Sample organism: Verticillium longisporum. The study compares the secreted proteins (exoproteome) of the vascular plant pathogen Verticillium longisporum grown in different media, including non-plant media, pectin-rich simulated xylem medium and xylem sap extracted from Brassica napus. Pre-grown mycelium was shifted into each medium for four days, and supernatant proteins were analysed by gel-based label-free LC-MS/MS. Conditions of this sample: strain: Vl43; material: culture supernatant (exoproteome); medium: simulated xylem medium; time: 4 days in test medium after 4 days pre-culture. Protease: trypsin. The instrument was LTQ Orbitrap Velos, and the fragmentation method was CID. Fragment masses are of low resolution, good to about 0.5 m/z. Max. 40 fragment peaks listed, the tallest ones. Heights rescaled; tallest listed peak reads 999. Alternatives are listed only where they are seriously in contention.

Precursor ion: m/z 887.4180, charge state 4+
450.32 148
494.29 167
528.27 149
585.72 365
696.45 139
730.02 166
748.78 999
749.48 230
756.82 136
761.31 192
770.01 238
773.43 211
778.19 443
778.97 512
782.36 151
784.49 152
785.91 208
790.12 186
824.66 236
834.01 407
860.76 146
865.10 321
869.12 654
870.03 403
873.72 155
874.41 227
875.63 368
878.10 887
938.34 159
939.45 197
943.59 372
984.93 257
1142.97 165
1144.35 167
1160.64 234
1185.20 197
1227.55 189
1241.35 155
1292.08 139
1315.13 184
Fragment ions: 773.43 is y6; 785.91 is y14++; 878.10 is y16++; 943.59 is y26+++; 1160.64 is b12
Peptide call: ATDDSSAATQLVSDNSQTPSADQPVGDDYPKPIR
Match probability: 0.60